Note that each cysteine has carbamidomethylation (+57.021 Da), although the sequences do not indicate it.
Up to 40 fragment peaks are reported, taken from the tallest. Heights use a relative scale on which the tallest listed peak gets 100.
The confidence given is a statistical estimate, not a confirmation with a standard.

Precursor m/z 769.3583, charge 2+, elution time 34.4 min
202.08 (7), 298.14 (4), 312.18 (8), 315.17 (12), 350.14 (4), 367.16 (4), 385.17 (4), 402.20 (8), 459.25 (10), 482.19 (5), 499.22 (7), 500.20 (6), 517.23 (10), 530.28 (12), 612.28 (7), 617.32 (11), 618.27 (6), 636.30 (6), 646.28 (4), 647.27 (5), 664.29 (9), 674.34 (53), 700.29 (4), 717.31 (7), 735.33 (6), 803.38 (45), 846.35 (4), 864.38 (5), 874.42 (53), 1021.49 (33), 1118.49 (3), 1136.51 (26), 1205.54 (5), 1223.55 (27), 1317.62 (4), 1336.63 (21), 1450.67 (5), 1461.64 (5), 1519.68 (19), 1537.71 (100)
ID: SNLSDFAEGSAFHR
Confidence in the match: very high
PTMs: none; Formula: C66H96N20O23; Error: +4.1 ppm; Cleavages seen: 12 of 13; Species: Caulobacter vibrioides; Observed mass: 1536.702 Da; Order taken from the database: H13-R14
Matched peaks:
202.08,b2
298.14,b3-NH3
312.18,y2
315.17,b3
350.14,int(SDF)
385.17,b4-NH3
402.20,b4
459.25,y3
499.22,b5-H2O
500.20,b5-NH3
517.23,b5
530.28,y4
612.28,y11^2
617.32,y5
636.30,a6
646.28,b6-H2O
647.27,b6-NH3
664.29,b6
674.34,y6
735.33,b7
803.38,y7
864.38,b8
874.42,y8
1021.49,y9
1136.51,y10
1205.54,y11-H2O
1223.55,y11
1336.63,y12
1450.67,y13
1537.71,parent

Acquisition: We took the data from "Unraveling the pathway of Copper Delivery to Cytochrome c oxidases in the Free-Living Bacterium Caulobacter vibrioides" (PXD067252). The sample was taken from Caulobacter vibrioides NA1000. Experimental condition: strain: NA1000; material: whole cells. The digesting enzyme was trypsin. Instrument of acquisition: timsTOF Pro.